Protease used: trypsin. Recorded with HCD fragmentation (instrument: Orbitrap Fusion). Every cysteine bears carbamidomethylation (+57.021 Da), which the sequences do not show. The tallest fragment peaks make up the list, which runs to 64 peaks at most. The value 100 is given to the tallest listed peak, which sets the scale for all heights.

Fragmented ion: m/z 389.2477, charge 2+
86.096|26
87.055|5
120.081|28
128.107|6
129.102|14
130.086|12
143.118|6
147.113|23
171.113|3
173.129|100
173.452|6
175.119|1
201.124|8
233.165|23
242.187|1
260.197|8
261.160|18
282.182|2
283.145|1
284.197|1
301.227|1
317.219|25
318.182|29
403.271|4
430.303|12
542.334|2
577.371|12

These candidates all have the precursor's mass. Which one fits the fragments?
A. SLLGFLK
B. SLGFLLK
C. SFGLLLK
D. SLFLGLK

Answer: D (SLFLGLK).

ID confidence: high, 99%
Identified fragments:
  147.113 y1
  260.197 y2
  317.219 y3
  430.303 y4
  577.371 y5
  201.124 b2
  129.102 y1-H2O
  130.086 y1-NH3
  242.187 y2-H2O
  173.129 a2
  143.118 internal-LG-CO
  171.113 internal-LG
  233.165 internal-LF-CO
  261.160 internal-LF
  284.197 internal-LGL
  318.182 internal-FLG
  86.096 imm(L/I)
  120.081 imm(F)